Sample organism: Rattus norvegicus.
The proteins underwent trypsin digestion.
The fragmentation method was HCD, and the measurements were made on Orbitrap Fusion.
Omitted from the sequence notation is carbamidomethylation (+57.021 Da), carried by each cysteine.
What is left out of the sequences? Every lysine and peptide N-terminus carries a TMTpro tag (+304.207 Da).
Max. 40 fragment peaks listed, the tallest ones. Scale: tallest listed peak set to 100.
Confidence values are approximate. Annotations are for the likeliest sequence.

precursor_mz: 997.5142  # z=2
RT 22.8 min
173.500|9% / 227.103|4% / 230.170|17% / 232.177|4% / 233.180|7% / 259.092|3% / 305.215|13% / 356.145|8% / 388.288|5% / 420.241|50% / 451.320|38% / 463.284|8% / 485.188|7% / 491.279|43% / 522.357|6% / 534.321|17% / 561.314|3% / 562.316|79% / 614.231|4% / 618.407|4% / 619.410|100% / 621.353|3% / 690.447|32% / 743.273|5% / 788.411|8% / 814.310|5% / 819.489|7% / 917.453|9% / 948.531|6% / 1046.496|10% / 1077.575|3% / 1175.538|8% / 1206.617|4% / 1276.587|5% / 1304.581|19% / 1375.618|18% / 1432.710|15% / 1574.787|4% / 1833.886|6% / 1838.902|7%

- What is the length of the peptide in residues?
  It contains 13 residues.

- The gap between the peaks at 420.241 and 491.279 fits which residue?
  The interval measures 71.038 and matches alanine (A), residue mass 71.037.

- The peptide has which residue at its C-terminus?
  Lysine, i.e. K.

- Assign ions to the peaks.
  y1 +K (451.320), y2 +A (522.357), y3 +P (619.410), y4 +A (690.447), y5 +E (819.489), y6 +E (948.531), y7 +E (1077.575), y8 +E (1206.617), y10 +PE (1432.710), y12 +AA (1574.787), b1 +D (420.241), b2 +A (491.279), b3 +A (562.316), b5 +PE (788.411), b6 +E (917.453), b7 +E (1046.496), b8 +E (1175.538), b9 +E (1304.581), b10 +A (1375.618), a2 (463.284), a3 (534.321), a9 (1276.587), PE internal (227.103), EE internal (259.092), PEE internal (356.145), PEEE internal (485.188), PEEEE internal (614.231), PEEEEE internal (743.273), intact tag (305.215)

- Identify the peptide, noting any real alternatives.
  DAAPEEEEEAPAK
Probability: 0.99

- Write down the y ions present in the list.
  y1, y2, y3, y4, y5, y6, y7, y8, y10 and y12.

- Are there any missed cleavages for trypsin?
  No.

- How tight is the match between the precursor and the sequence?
  Error +0.1 ppm vs. calculated m/z 997.5141.